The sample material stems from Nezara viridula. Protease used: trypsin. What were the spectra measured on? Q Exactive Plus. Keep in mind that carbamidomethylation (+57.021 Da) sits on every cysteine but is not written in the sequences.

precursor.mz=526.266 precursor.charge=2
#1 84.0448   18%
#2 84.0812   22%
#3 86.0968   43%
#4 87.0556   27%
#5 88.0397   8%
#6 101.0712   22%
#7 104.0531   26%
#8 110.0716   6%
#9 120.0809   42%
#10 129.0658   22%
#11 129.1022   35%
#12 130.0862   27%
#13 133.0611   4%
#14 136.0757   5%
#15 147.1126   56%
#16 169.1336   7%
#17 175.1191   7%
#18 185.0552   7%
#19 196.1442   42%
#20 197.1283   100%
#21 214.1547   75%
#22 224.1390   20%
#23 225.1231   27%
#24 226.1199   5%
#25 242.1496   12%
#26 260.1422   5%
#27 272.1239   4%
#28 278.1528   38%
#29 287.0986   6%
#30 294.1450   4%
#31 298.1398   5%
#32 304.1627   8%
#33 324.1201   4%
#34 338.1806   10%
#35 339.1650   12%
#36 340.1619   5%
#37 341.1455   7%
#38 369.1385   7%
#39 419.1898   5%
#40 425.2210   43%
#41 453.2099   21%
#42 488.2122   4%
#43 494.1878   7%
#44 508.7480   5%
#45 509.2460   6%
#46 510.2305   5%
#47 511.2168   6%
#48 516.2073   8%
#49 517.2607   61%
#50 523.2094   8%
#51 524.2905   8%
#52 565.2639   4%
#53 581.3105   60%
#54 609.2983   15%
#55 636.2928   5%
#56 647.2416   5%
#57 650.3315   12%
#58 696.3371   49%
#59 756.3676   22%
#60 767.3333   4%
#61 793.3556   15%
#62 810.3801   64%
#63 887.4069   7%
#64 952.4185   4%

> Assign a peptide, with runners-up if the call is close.
QINN[+0.9840]GVFMK [almost certain]

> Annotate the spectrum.
ion	m/z
y1	147.11
y2	278.15
y3	425.22
y4	524.29
y5	581.31
y6	696.34
y7	810.38
b2	242.15
y1-H2O	129.10
y1-NH3	130.09
y2-H2O	260.14
y6-NH3++	340.16
y7-NH3	793.36
b2-H2O	224.14
b2-NH3	225.12
b3-H2O	338.18
b3-NH3	339.17
b4-H2O	453.21
b5-H2O	510.23
b5-NH3	511.22
b6-H2O	609.30
b7-H2O	756.37
b8-H2O	887.41
a1	101.07
a2	214.15
precursor-H2O++	517.26
internal N[+0.9840]GV	272.12
internal NN[+0.9840]G	287.10
internal GVF	304.16
internal N[+0.9840]GVF	419.19
immonium Q-NH3	84.04
immonium K-NH3	84.08
immonium L/I	86.10
immonium N	87.06
immonium M	104.05
immonium F	120.08